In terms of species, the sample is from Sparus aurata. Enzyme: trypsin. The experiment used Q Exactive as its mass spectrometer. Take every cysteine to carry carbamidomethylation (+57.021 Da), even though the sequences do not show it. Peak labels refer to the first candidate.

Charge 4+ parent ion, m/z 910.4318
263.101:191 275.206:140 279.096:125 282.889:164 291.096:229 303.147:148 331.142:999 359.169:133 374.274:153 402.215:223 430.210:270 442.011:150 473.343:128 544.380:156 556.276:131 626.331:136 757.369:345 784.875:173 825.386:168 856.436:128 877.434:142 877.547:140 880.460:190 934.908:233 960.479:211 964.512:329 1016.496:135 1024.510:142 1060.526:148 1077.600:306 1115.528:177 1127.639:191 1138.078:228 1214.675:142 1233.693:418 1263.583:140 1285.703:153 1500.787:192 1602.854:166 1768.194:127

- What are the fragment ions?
  275.21 y2+ +KK, 374.27 y3+ +V, 473.34 y4+ +V, 544.38 y5+ +A, 877.55 y8+ +YAV, 1127.64 y10+ +SY, 1214.68 y11+ +S, 1285.70 y12+ +A, 1500.79 y15+ +GGT, 880.46 y18++ +GTT, 960.48 y19++ +C, 1024.51 y20++ +Q, 1263.58 y24++, 331.14 b3+ +CGL, 430.21 b4+ +V, 626.33 b6+ +PV, 757.37 b7+ +M, 856.44 b8+ +V, 1115.53 y22-H2O++, 303.15 a3+, 402.22 a4+, 279.10 YD internal, 556.28 PVMVE internal

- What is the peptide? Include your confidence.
  CGLVPVMVEQYDEAQCGTTGGTASSYYAVAVVKK, confident